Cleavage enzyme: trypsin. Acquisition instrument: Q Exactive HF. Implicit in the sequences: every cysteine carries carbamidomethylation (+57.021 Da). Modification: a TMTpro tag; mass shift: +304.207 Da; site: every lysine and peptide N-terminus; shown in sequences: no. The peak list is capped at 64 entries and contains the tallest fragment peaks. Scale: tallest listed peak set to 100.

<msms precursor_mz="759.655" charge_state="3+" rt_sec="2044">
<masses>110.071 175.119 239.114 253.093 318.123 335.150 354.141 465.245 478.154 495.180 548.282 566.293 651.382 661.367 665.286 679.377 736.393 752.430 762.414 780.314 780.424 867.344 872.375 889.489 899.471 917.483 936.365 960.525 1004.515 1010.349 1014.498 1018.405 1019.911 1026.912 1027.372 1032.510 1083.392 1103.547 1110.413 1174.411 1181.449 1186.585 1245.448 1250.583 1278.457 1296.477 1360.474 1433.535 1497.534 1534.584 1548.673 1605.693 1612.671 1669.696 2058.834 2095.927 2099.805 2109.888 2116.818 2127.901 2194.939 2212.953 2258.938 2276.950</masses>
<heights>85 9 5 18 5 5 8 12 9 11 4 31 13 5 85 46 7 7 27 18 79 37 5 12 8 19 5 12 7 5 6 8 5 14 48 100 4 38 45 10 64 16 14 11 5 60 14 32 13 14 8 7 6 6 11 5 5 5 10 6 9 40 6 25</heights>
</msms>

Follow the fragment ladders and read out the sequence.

The precursor m/z of 759.655 at charge 3+ translates to a neutral mass of 2275.943 Da.

y series from the C-terminal end, starting value H2O + H+ (19.018):
y1 175.119: +156.101 = R
y2 335.150: +160.031 = C(+57.02)
y3 495.180: +160.030 = C(+57.02)
y5 665.286: +170.106 = a gap that could be A + V, or G + L/I
y6 780.314: +115.028 = D
y7 867.344: +87.030 = S
y8 1027.372: +160.028 = C(+57.02)
y9 1174.411: +147.039 = M(+15.99)
y10 1245.448: +71.037 = A
y11 1360.474: +115.026 = D
y12 1497.534: +137.060 = H
Gap from the last y ion to MH+: 779.42 = a stretch that the mass alone does not identify

b fragments, read from the N-terminus, starting with one proton (1.007):
b1 465.245: +464.238 = C(+57.02) with the terminal +304.21
b2 566.293: +101.048 = T
b3 679.377: +113.084 = L/I
b4 780.424: +101.047 = T
b5 917.483: +137.059 = H
b6 1032.510: +115.027 = D
b7 1103.547: +71.037 = A
b8 1250.583: +147.036 = M(+15.99)
b? 1612.671: +362.088 = a stretch that the mass alone does not identify
b? 1669.696: +57.025 = G

The complement of y 495.180 lies 113.08 from b 1669.696: L/I

Peptide matched to the spectrum: CTLTHDAM[Oxidation]CSDGLCCR, computed mass 2275.944 Da. Telling L from I takes more than these masses.

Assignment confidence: almost certain
Identified fragments: 175.119 -> y(1) +R | 335.150 -> y(2) +C | 495.180 -> y(3) +C | 665.286 -> y(5) +GL | 780.314 -> y(6) +D | 867.344 -> y(7) +S | 1027.372 -> y(8) +C | 1174.411 -> y(9) +M[Oxidation] | 1245.448 -> y(10) +A | 1360.474 -> y(11) +D | 1497.534 -> y(12) +H | 465.245 -> b(1) +C | 566.293 -> b(2) +T | 679.377 -> b(3) +L | 780.424 -> b(4) +T | 917.483 -> b(5) +H | 1032.510 -> b(6) +D | 1103.547 -> b(7) +A | 1250.583 -> b(8) +M[Oxidation] | 1612.671 -> b(11) +CSD | 1669.696 -> b(12) +G | 318.123 -> y(2)-17 | 478.154 -> y(3)-17 | 1010.349 -> y(8)-17 | 1110.413 -> y(9)-64 | 1181.449 -> y(10)-64 | 1296.477 -> y(11)-64 | 1433.535 -> y(12)-64 | 1534.584 -> y(13)-64 | 548.282 -> b(2)-18 | 661.367 -> b(3)-18 | 762.414 -> b(4)-18 | 899.471 -> b(5)-18 | 1014.498 -> b(6)-18 | 1186.585 -> b(8)-64 | 1548.673 -> b(11)-64 | 1605.693 -> b(12)-64 | 651.382 -> a(3) | 752.430 -> a(4) | 889.489 -> a(5) | 1004.515 -> a(6) | 2276.950 -> parent | 239.114 -> internal TH | 253.093 -> internal HD | 354.141 -> internal THD | 110.071 -> Imm-H